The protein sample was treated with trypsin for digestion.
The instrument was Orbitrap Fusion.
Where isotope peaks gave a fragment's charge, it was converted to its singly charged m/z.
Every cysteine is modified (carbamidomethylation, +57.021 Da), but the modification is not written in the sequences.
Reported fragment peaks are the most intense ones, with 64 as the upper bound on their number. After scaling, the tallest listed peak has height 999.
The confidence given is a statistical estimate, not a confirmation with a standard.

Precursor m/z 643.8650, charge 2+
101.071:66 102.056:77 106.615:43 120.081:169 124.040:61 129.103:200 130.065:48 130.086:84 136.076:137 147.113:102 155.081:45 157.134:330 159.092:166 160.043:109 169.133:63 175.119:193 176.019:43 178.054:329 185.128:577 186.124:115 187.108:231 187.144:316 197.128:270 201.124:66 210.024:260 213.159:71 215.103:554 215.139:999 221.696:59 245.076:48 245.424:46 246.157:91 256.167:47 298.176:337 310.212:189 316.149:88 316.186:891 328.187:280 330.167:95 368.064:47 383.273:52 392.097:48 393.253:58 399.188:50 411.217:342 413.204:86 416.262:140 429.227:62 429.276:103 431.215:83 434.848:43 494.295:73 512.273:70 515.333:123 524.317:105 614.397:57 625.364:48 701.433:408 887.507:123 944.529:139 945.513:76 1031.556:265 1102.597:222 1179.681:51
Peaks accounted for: y1 (175.119) | y2 (246.157) | y4 (416.262) | y5 (515.333) | y6 (614.397) | y7 (701.433) | y8 (887.507) | y9 (944.529) | y10 (1031.556) | y11 (1102.597) | b2 (185.128) | b3 (256.167) | a2 (157.134) | immonium W (159.092)
Top candidate: LAASGWSVVGIAR
Certainty: high
Next best: none
Formula: C58H95N17O16
Precursor mass error: +0.9 ppm
Share of listed intensity explained: 27%
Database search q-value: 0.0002
Stretches of unproven order: L1-A2, G10-I11